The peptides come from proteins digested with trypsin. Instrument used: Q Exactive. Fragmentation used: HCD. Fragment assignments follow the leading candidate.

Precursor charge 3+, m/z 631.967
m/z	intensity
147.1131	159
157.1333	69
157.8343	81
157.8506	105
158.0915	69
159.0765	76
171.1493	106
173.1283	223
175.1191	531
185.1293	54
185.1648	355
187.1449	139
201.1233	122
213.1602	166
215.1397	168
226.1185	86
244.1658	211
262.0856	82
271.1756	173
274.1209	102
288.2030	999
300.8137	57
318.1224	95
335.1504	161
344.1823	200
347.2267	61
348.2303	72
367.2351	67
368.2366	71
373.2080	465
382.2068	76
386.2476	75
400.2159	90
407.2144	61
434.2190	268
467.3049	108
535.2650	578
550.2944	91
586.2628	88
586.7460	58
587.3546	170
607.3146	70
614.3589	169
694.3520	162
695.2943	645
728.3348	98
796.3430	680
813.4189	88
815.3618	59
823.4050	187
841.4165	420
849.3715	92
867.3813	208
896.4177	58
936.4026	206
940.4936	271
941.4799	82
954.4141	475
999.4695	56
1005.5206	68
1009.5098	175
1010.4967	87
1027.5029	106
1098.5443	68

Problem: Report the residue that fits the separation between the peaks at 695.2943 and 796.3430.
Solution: A gap of 101.0487 fits threonine (T), residue mass 101.0477.

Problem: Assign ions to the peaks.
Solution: y1-NH3 at 158.0915 | int(SA) at 159.0765 | int(TV-CO) at 173.1283 | y1 at 175.1191 | a2 at 185.1648 | int(TV) at 201.1233 | b2 at 213.1602 | int(TC[Carbamidomethyl]) at 262.0856 | y2-NH3 at 318.1224 | y2 at 335.1504 | y3 at 434.2190 | y4 at 535.2650 | b5 at 550.2944 | b6 at 607.3146 | b7 at 694.3520 | y5 at 695.2943 | y6 at 796.3430 | b8-H2O at 823.4050 | b8 at 841.4165 | y7-H2O at 849.3715 | y7 at 867.3813 | y8-H2O at 936.4026 | b9 at 940.4936 | y8 at 954.4141 | b10-H2O at 1009.5098 | b10 at 1027.5029 | b11 at 1098.5443

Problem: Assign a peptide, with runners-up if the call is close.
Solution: LVEAHGSFVSATC[Carbamidomethyl]TVC[Carbamidomethyl]R (confidence 0.90)